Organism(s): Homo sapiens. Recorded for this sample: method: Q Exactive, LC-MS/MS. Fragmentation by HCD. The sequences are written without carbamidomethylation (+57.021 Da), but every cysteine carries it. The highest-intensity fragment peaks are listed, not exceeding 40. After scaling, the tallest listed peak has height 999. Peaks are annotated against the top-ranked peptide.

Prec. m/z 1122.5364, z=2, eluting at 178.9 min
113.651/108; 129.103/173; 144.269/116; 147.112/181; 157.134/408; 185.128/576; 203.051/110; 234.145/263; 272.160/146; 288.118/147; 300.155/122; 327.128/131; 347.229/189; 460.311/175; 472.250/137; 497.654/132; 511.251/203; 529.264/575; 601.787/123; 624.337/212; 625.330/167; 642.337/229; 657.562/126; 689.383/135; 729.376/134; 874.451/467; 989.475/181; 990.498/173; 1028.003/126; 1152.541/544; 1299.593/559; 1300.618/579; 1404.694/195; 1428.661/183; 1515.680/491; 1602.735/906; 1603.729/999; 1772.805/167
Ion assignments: 147.112 -> y1+, 234.145 -> y2+, 347.229 -> y3+, 460.311 -> y4+, 689.383 -> y6+, 874.451 -> y8+, 989.475 -> y9+, 1152.541 -> y10+, 1428.661 -> y12+, 1515.680 -> y13+, 1602.735 -> y14+, 1772.805 -> y16+, 185.128 -> b2+, 529.264 -> b6+, 642.337 -> b7+, 729.376 -> b8+, 129.103 -> y1-H2O+, 511.251 -> b6-H2O+, 624.337 -> b7-H2O+, 157.134 -> a2+, 272.160 -> int. TGI, 288.118 -> int. ADT, 300.155 -> int. LAD, 1603.729 -> y14+ iso1
First choice: ALADTGISSEFYDNANDLLSK 0.99
Mods: none
Explained intensity: 74%
Bonds covered: 14 of 20
Species: Homo sapiens
Observed mass: 2243.058 Da
Order taken from the database: A1-L2, A3-T5, E10-F11, N14-A15, N16-D17